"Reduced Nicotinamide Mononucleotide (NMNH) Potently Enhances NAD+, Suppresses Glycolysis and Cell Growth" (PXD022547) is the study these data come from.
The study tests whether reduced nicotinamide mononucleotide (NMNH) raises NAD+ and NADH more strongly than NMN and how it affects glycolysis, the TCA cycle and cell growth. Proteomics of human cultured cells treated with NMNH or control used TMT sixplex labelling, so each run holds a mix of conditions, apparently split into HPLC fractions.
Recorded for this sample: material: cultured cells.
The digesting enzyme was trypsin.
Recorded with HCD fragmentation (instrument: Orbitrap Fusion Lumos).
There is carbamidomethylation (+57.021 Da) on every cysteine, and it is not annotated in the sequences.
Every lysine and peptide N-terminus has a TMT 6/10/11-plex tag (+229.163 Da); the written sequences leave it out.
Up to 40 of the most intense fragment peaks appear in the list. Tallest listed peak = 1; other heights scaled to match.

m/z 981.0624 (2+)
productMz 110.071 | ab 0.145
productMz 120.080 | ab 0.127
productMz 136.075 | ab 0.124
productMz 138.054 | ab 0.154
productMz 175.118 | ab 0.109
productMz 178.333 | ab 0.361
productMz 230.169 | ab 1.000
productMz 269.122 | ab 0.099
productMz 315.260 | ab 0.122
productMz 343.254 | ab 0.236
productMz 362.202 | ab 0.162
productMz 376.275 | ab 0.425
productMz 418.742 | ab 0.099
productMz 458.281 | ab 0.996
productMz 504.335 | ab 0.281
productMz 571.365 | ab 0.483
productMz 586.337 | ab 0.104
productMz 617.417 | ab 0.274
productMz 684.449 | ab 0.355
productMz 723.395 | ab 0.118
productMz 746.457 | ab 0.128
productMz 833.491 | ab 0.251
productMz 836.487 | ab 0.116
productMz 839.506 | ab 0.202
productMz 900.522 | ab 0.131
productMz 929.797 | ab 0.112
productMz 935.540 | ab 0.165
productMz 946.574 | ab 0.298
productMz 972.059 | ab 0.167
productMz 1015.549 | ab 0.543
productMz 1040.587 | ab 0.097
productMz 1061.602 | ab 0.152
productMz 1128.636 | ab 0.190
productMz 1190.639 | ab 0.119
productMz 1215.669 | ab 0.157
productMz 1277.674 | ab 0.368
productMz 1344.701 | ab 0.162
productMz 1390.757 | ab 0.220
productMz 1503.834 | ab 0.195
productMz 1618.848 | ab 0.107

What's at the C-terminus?
Lysine, i.e. K.

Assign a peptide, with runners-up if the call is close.
LDIISEDISELQK 99%

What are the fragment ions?
376.28 y1 | 504.34 y2 | 617.42 y3 | 746.46 y4 | 833.49 y5 | 946.57 y6 | 1061.60 y7 | 1190.64 y8 | 1277.67 y9 | 1390.76 y10 | 1503.83 y11 | 343.25 b1 | 458.28 b2 | 571.37 b3 | 684.45 b4 | 900.52 b6 | 1015.55 b7 | 1128.64 b8 | 1215.67 b9 | 1344.70 b10 | 315.26 a1 | 972.06 precursor-18^2 | 230.17 cleaved tag

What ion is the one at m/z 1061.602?
m/z 1061.602 corresponds to y7, i.e. the last 7 residues (DISELQK), charge 1+.

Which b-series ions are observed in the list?
b1, b2, b3, b4, b6, b7, b8, b9 and b10.

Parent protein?
Nucleoporin p54 (NUP54, Q7Z3B4), residues 351 to 363.

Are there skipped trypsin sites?
It has none.